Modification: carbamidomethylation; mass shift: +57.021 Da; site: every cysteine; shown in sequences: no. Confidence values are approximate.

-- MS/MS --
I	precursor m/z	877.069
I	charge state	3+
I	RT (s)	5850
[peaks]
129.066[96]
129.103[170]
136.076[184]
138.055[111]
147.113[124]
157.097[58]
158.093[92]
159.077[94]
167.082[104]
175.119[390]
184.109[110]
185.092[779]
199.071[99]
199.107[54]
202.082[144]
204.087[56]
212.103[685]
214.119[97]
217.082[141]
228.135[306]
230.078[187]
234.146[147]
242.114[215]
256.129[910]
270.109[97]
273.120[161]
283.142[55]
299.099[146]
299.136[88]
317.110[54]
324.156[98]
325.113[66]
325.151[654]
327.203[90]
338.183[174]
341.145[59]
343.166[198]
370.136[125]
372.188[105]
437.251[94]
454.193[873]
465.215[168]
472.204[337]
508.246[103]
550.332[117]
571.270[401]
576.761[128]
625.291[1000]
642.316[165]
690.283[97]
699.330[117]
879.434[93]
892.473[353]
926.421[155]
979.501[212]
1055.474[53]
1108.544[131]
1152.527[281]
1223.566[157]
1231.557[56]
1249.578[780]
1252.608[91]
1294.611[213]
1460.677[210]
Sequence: (ac)-AAASEVAGVVSNAPNPPESSSSLCASK
Confidence in the match: 90%
Share of listed intensity explained: 72%
Bonds covered: 15 of 26
Protein match: Ring finger protein 214 (RNF214, A0ABI8ADV2)
Position in protein: 119-145
Taxon: Felis catus
Measured neutral mass: 2628.185 Da
Stretches of unproven order: A1-A2, V9-A13, P14-N15, S19-L23, C24-A25
Peak labels: 129.066 -> int(AG); 129.103 -> y1-H2O; 147.113 -> y1; 157.097 -> a2; 159.077 -> int(AS); 167.082 -> b2-H2O; 184.109 -> int(PN-CO); 185.092 -> b2; 199.071 -> int(SE-H2O); 202.082 -> int(SN); 212.103 -> int(PN); 217.082 -> int(SE); 228.135 -> a3; 234.146 -> y2; 256.129 -> b3; 273.120 -> int(SNA); 283.142 -> int(NAP); 324.156 -> int(PPE); 325.151 -> b4-H2O; 327.203 -> int(VAGV); 343.166 -> b4; 372.188 -> int(VSNA); 454.193 -> b5-H2O; 465.215 -> y4; 472.204 -> b5; 571.270 -> b6; 576.761 -> y11²⁺; 625.291 -> y12²⁺; 642.316 -> b7; 699.330 -> b8; 926.421 -> y9; 1055.474 -> y10; 1152.527 -> y11; 1231.557 -> y12-H2O; 1249.578 -> y12; 1460.677 -> y14

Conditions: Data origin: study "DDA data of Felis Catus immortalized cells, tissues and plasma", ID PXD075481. Taxon: Felis catus. The sample: material: brain tissue; health: healthy. Digested with trypsin. Spectra from Q Exactive HF, fragmentation method HCD.